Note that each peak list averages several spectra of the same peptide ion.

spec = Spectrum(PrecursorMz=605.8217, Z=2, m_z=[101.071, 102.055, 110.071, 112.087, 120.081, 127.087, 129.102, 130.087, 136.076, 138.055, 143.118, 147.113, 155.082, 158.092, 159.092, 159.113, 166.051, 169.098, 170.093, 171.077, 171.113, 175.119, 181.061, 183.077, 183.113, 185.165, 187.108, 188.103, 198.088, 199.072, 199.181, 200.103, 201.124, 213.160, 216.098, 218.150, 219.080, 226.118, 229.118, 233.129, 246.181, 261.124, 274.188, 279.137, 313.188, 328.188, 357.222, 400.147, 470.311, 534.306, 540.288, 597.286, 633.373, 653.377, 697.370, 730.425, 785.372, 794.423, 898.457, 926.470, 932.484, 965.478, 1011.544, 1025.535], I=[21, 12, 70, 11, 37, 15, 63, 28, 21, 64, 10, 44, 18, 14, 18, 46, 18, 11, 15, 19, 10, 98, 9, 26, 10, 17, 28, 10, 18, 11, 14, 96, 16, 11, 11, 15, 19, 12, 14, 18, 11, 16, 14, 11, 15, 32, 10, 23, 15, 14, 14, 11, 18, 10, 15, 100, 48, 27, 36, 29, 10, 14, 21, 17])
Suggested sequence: AQLIGGMEHVR - weak, 55%; or AQIIGGMEHVR - weak, 40%
Peak annotations, assuming the first: 175.12 (y1), 200.10 (b2), 110.07 (imm H), 785.37 (y7), 898.46 (y8), 183.08 (b2-NH3), 101.07 (imm Q), 1011.54 (y9), 313.19 (b3), 274.19 (y2), 540.29 (y4), 158.09 (y1-NH3), 102.06 (imm E), 112.09 (imm R-NH3)

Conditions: Organism: Escherichia coli. Fragmentation used: HCD.